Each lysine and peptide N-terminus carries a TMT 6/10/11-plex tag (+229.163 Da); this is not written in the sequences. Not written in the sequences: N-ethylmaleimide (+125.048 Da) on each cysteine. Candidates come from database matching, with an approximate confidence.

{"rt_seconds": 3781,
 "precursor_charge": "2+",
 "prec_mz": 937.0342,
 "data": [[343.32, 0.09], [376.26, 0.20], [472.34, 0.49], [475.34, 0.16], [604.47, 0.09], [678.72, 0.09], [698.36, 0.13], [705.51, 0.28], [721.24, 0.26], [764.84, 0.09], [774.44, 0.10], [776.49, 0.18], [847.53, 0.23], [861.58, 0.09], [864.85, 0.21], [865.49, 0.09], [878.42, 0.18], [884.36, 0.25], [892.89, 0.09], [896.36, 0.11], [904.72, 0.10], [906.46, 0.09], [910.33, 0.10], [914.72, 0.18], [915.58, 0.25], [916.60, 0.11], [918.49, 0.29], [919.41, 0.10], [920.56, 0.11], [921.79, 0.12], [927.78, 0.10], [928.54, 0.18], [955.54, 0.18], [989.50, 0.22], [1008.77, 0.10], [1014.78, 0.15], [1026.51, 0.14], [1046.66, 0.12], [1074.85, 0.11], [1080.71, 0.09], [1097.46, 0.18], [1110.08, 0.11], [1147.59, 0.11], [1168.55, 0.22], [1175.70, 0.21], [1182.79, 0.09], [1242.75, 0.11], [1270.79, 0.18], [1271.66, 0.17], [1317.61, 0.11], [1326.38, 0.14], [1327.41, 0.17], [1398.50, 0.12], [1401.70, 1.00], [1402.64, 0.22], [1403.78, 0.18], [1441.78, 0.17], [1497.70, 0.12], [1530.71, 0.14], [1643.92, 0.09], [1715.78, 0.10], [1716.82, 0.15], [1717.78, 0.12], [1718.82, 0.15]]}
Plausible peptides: {"LEPEWAAAATEVK": 0.99}
Modifications: only the fixed ones | Molecular formula: C80[13C]8H139N17[15N]2O25 | Bonds covered: 11 of 12 | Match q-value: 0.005 | Protein's organism: Mus musculus | Precursor neutral mass: 1872.054 Da | Peptide ends: one end was not made by the enzyme | Residues the ladder does not order: P3-E4
Annotation:
  343.32 b1
  376.26 y1
  472.34 b2
  475.34 y2
  604.47 y3
  698.36 b4
  705.51 y4
  776.49 y5
  847.53 y6
  884.36 b5
  918.49 y7
  919.41 y7 M+1
  955.54 b6
  989.50 y8
  1026.51 b7
  1097.46 b8
  1168.55 b9
  1175.70 y9
  1398.50 b11
  1401.70 y11
  1402.64 y11 M+1
  1497.70 b12
  1530.71 y12

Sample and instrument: The biological material was derived from Mus musculus. Digestion enzyme: trypsin. How were the spectra acquired? On LTQ Orbitrap Velos, using CID. Fragments were measured at unit resolution, so match them within 0.5 m/z.